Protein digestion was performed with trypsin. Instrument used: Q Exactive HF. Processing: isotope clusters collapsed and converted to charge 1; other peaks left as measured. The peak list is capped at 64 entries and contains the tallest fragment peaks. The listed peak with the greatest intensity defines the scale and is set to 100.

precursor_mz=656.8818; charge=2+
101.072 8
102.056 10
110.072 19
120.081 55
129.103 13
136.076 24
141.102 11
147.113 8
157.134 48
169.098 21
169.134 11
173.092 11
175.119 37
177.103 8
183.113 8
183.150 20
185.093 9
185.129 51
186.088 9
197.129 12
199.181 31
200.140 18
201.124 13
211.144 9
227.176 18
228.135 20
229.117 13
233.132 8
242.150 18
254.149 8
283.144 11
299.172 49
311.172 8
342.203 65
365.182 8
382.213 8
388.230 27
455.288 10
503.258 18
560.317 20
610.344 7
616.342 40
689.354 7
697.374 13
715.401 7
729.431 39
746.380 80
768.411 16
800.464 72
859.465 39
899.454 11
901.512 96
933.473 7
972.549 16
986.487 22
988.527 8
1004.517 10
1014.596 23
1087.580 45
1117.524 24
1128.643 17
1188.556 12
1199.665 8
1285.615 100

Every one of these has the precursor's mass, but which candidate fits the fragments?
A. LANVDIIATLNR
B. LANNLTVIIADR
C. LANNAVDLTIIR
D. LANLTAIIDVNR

Choose D, LANLTAIIDVNR. Counting the matched b and y ions gives 6 for A, 6 for B, 6 for C and 11 for D.

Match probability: 99%
Annotation:
- a2, 157.134
- y1, 175.119
- b2, 185.129
- b3, 299.172
- int. IID, 342.203
- y3, 388.230
- y4, 503.258
- y5, 616.342
- y6, 729.431
- y7, 800.464
- y8, 901.512
- y9, 1014.596
- y10, 1128.643